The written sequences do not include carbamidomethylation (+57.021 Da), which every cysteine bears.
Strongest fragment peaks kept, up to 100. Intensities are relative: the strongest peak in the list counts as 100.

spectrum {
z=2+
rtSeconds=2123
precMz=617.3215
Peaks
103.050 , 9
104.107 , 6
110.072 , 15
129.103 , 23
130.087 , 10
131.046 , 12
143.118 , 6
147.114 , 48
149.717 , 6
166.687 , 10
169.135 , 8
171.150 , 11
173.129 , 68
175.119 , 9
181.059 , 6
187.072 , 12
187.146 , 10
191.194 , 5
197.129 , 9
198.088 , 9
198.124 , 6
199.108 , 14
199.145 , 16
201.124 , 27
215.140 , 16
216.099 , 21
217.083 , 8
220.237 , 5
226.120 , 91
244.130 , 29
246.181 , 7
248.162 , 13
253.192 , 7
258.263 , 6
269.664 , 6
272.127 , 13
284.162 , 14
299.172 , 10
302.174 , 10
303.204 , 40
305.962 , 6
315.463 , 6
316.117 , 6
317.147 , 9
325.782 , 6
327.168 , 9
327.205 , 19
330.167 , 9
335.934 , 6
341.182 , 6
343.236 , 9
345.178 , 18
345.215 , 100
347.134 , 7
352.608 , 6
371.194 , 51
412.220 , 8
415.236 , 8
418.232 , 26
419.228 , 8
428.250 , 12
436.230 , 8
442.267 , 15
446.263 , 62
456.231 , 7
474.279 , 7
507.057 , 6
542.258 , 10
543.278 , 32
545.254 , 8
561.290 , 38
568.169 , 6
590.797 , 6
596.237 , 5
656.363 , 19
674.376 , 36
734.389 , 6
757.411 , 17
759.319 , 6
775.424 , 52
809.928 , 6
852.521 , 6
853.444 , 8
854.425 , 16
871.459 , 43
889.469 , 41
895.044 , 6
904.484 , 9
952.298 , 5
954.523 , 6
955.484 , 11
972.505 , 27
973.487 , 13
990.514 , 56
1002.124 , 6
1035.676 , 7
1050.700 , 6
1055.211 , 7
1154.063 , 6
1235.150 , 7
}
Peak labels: y1 at 147.114; y2 at 248.162; y3 at 345.215; y4 at 446.263; y5 at 561.290; y6 at 674.376; y7 at 775.424; y8 at 889.469; y9 at 990.514; b1 at 131.046; b2 at 244.130; b3 at 345.178; y1-H2O at 129.103; y1-NH3 at 130.087; y3-H2O at 327.205; y4-H2O at 428.250; y5-H2O at 543.278; y6-H2O at 656.363; y7-H2O at 757.411; y8-H2O at 871.459; y8-H2O++ at 436.230; y9-H2O at 972.505; y9-NH3 at 973.487; b2-H2O at 226.120; b3-H2O at 327.168; b5-H2O at 542.258; a1 at 103.050; internal LT-CO at 187.146; internal LT-H2O at 197.129; internal TN-H2O at 198.088; internal TP at 199.108; internal LT at 215.140; internal TN at 216.099; internal DT at 217.083; internal TNT at 317.147; internal TLD at 330.167
Candidate: (carb)-SLTNTLDTPTK
Reliability: confident, 99%
PTMs: carbamylation on the N-terminus
Molecular formula: C51H88N14O21
Mass error: +2.9 ppm
Cleavages seen: 10 of 10
Protein match: Hydroxysteroid dehydrogenase-like protein 2 (HSDL2, Q6YN16)
Measured neutral mass: 1232.628 Da
Order taken from the database: none

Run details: The sample comes from Homo sapiens. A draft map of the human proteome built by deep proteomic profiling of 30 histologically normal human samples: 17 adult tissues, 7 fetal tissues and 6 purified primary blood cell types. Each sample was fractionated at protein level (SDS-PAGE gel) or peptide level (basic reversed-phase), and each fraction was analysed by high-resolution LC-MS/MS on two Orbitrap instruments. The sample: clinical group: histologically normal; time: adult; material: heart; extract: basic reversed-phase peptide fractionation; method: basic reversed-phase fractionation, LTQ Orbitrap Velos; fraction: 21. Peptide fragmentation: HCD.